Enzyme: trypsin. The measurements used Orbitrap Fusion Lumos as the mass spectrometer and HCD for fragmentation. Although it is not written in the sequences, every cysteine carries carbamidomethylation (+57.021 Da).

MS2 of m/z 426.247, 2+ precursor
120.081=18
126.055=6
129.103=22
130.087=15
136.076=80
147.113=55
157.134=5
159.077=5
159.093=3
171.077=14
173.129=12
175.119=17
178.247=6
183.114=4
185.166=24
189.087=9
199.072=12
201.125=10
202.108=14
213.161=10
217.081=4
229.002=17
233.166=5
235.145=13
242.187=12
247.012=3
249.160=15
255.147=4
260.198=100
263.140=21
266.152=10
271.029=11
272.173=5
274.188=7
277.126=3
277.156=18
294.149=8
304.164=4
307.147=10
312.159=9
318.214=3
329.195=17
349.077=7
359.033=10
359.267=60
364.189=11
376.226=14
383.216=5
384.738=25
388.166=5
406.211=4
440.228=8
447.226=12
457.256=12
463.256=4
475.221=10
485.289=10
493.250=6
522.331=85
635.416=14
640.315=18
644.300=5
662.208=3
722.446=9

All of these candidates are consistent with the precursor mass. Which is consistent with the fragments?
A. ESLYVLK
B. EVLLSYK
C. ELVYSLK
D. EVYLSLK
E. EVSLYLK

It is A, ESLYVLK.

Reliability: firm
Peaks accounted for: y1-H2O (129.10), y1-NH3 (130.09), immonium Y (136.08), y1 (147.11), int(SL-CO) (173.13), int(SL-H2O) (183.11), int(VL-CO) (185.17), a2 (189.09), b2-H2O (199.07), int(SL) (201.13), int(VL) (213.16), b2 (217.08), int(YV-CO) (235.15), y2-H2O (242.19), int(LY-CO) (249.16), y2 (260.20), int(YV) (263.14), int(LY) (277.16), b3-H2O (312.16), y5²⁺ (318.21), y3 (359.27), int(SLY) (364.19), int(LYV) (376.23), int(SLYV) (463.26), b4-H2O (475.22), y4 (522.33), y5 (635.42), y6 (722.45)